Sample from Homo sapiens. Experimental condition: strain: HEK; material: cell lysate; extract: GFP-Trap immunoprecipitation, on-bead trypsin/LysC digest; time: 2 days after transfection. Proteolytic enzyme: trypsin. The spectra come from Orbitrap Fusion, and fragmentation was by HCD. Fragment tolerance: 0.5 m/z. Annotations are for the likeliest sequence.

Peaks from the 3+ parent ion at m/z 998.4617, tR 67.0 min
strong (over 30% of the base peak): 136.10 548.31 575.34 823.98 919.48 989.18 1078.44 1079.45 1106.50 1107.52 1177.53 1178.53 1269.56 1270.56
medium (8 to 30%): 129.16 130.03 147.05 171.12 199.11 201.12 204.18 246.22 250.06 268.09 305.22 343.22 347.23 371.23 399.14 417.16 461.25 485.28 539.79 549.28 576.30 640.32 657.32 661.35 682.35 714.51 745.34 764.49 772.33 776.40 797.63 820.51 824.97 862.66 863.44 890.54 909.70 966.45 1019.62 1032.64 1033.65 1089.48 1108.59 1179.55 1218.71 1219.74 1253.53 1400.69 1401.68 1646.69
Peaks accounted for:
y1 +K: 147.05
y3 +SI: 347.23
y4 +N: 461.25
y5 +S: 548.31
y6 +I: 661.35
y7 +D: 776.40
y8 +N: 890.54
y9 +E: 1019.62
y10 +S: 1106.50
y11 +Y: 1269.56
y12 +M: 1400.69
b5++: 250.06
b7 +SA: 657.32
b8 +Y: 820.51
b10 +EE: 1078.44
b10++: 539.79
b11 +V: 1177.53
b15++: 797.63
y1-H2O: 129.16
y10-NH3: 1089.48
b7-NH3: 640.32
imm(Y): 136.10
y5 iso1: 549.28
b10 iso1: 1079.45
y10 iso1: 1107.52
b11 iso1: 1178.53
y11 iso1: 1270.56
y12 iso1: 1401.68
Ranked matches:
- KLAEGSAYEEVPTSMMYSENDISNSIK | 99%
Modified residues: none
Calculated mass: 2992.3682 Da
Intensity explained: 56%
Bonds covered: 16 of 26
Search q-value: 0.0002
Precursor neutral mass: 2992.363 Da